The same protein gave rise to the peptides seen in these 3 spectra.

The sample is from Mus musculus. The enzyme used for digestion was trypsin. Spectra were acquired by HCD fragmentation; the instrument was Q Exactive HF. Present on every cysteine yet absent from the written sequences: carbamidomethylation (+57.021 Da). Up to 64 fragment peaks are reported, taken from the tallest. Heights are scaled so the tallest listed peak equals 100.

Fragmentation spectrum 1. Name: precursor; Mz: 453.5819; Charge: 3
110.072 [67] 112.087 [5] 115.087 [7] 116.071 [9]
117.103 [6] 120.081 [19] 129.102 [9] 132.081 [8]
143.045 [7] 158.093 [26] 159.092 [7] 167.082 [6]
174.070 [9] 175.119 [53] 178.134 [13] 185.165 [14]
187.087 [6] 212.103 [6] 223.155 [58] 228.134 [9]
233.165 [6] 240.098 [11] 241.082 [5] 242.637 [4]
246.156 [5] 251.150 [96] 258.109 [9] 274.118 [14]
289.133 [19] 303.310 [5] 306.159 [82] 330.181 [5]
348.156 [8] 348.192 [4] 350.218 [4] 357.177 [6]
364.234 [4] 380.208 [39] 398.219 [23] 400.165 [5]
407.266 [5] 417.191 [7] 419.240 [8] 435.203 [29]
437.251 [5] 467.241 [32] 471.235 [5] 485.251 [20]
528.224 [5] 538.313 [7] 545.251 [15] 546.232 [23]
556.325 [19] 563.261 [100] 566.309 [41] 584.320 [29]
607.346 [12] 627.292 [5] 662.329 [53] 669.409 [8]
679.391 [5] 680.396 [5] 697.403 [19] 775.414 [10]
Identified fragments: 175.119 [y1 +R] | 306.159 [y2 +M] | 435.203 [y3 +E] | 563.261 [y4 +Q] | 662.329 [y5 +V] | 775.414 [y6 +L] | 251.150 [b2 +HL] | 398.219 [b3 +F] | 485.251 [b4 +S] | 584.320 [b5 +V] | 697.403 [b6 +L] | 158.093 [y1-17] | 289.133 [y2-17] | 417.191 [y3-18] | 545.251 [y4-18] | 546.232 [y4-17] | 380.208 [b3-18] | 467.241 [b4-18] | 566.309 [b5-18] | 679.391 [b6-18] | 223.155 [a2] | 556.325 [a5] | 669.409 [a6] | 228.134 [int(VQ)] | 240.098 [int(QE-18)] | 258.109 [int(QE)] | 330.181 [int(LFS-18)] | 348.192 [int(LFS)] | 357.177 [int(VQE)] | 110.072 [imm(H)] | 112.087 [imm(R-17)] | 120.081 [imm(F)]
Likeliest peptide: HLFSVLVQEMR (99%)

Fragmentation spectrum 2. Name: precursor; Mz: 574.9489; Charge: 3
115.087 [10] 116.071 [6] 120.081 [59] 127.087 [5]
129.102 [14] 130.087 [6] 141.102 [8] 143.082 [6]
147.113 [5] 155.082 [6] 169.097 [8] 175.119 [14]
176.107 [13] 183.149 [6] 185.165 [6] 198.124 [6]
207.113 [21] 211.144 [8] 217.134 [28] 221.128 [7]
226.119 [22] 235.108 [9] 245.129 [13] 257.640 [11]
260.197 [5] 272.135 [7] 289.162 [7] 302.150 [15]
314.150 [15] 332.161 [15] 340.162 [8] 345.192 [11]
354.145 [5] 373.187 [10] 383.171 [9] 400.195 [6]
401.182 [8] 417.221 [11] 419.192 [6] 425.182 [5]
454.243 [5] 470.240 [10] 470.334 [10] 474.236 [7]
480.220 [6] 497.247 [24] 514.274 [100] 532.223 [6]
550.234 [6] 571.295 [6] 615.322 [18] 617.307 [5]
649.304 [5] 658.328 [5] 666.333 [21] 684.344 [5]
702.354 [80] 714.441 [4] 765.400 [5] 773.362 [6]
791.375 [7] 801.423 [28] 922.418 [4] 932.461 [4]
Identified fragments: 175.119 [y1 +R] | 289.162 [y2 +N] | 417.221 [y3 +Q] | 514.274 [y4 +P] | 257.640 [y4(2+)] | 615.322 [y5 +T] | 702.354 [y6 +S] | 801.423 [y7 +V] | 932.461 [y8 +M] | 302.150 [b3 +FGP] | 373.187 [b4 +A] | 470.240 [b5 +P] | 617.307 [b6 +F] | 791.375 [b8 +SS] | 922.418 [b9 +M] | 272.135 [y2-17] | 400.195 [y3-17] | 497.247 [y4-17] | 684.344 [y6-18] | 773.362 [b8-18] | 345.192 [a4] | 127.087 [int(GP-28)] | 141.102 [int(PA-28)] | 155.082 [int(GP)] | 169.097 [int(PA)] | 198.124 [int(PQ-28)] | 207.113 [int(FS-28)] | 217.134 [int(PF-28)] | 226.119 [int(PQ)] | 235.108 [int(FS)] | 245.129 [int(PF)] | 314.150 [int(PFS-18)] | 332.161 [int(PFS)] | 340.162 [int(PQN)] | 419.192 [int(PFSS)] | 550.234 [int(PFSSM)] | 649.304 [int(PFSSMV)] | 120.081 [imm(F)]
Likeliest peptide: FGPAPFSSMVSTPQNR (98%)

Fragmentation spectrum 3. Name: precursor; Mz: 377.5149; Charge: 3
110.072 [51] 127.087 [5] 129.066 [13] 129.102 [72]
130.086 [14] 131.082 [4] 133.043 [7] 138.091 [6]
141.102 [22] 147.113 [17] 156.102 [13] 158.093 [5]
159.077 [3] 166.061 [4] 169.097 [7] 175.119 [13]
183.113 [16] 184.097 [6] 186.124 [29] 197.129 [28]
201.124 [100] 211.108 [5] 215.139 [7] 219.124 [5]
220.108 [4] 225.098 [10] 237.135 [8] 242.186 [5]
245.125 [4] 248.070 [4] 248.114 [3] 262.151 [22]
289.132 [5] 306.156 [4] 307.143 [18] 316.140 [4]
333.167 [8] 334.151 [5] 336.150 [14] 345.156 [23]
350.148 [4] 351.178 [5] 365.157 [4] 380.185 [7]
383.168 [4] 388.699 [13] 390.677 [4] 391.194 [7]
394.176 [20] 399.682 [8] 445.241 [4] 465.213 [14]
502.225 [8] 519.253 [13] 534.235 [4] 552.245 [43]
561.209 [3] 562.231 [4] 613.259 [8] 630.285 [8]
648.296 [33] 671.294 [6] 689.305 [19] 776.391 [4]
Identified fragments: 147.113 [y1 +K] | 307.143 [y2 +C] | 394.176 [y3 +S] | 465.213 [y4 +A] | 552.245 [y5 +S] | 689.305 [y6 +H] | 345.156 [y6(2+)] | 129.102 [y1-18] | 130.086 [y1-17] | 289.132 [y2-18] | 534.235 [y5-18] | 671.294 [y6-18] | 336.150 [y6-18(2+)] | 211.108 [b2-18] | 201.124 [a2] | 131.082 [int(SA-28)] | 159.077 [int(SA)] | 225.098 [int(HS)] | 237.135 [int(VH)] | 248.070 [int(SC)] | 351.178 [int(NVH)] | 383.168 [int(HSAS)] | 110.072 [imm(H)] | 133.043 [imm(C(cam))]
Likeliest peptide: DLNVHSASCK (99%)

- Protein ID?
  Chitinase-like protein 4 (Chil4, Q91Z98).

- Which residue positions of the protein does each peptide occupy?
  FGPAPFSSMVSTPQNR (101-116), HLFSVLVQEMR (153-163), DLNVHSASCK (386-395).

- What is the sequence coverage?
  Out of 402 residues, 37; that is 9%.